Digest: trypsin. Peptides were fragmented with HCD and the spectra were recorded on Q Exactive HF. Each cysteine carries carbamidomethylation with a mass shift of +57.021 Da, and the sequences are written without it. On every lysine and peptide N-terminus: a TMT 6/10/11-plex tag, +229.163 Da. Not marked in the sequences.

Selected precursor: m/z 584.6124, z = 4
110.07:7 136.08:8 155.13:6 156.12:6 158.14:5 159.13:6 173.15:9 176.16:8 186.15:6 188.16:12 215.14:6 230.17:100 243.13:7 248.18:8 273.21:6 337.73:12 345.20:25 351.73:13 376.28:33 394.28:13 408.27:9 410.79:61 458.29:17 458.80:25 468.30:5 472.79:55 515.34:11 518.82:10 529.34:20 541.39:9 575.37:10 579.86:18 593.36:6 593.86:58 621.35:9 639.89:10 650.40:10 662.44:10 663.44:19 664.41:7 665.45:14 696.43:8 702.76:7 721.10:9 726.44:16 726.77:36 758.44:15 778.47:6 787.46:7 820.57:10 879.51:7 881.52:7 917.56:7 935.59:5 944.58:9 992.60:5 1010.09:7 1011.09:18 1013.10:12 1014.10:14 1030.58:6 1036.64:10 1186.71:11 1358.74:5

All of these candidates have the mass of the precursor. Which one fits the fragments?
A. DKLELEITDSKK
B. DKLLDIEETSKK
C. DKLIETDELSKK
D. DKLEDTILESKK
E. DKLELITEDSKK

Option A. A count of matched b and y ions gives 21 for A, 8 for B, 11 for C, 11 for D and 15 for E.

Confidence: confident
Fragment annotation:
ion	m/z
tag ion	230.17
y3^2	410.79
b6^2	593.86
b4^2	472.79
y1	376.28
b1	345.20
b5^2	529.34
b9^2	758.44
b2^2	351.73
b6	1186.71
y5^2	518.82
y3	820.57
y6^2	575.37
y5	1036.64
y7^2	639.89
b7^2	650.40
b3^2	408.27
b4	944.58
y8^2	696.43
internal LE	243.13
y11^3	664.41
internal IT	215.14
y4^2	468.30
y4	935.59